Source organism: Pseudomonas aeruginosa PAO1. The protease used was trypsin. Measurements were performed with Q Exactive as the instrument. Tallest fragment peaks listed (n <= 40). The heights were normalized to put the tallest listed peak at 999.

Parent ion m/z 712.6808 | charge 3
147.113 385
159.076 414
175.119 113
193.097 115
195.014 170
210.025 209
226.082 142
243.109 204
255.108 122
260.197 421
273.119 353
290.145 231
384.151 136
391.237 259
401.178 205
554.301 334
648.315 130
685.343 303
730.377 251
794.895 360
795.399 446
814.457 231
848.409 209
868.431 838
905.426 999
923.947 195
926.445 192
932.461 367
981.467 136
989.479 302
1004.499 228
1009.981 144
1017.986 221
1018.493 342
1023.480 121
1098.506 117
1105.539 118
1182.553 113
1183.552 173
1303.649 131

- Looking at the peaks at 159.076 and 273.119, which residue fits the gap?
  Observed 114.043, residue mass 114.043, matched to asparagine (N).

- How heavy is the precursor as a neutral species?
  Subtract 1.00728 from the m/z and multiply the result by 3: 2135.021 Da.

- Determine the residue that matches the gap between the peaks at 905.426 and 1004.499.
  Peak-to-peak difference 99.073; matches valine (V), residue mass 99.068.

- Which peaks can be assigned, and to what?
  905.426 = y7, 868.431 = y14++, 795.399 = y13++ isotope, 260.197 = y2, 159.076 = b2, 147.113 = y1, 932.461 = y15++, 794.895 = y13++, 273.119 = b3, 1018.493 = y17++ isotope, 554.301 = y4, 685.343 = y5, 989.479 = y16++, 391.237 = y3, 730.377 = y12++, 1004.499 = y8, 1017.986 = y17++, 848.409 = y6, 401.178 = b4, 243.109 = internal NQ, 923.947 = y15-NH3++, 384.151 = b4-NH3, 1303.649 = y11, 255.108 = b3-H2O, 1105.539 = y9

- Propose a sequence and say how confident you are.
  TGNQFERPTTVGYMYMLK
Conf.: near certain, 99%
Other contenders: none close

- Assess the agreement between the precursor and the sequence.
  Against the calculated m/z of 712.6799, the error is +1.2 ppm.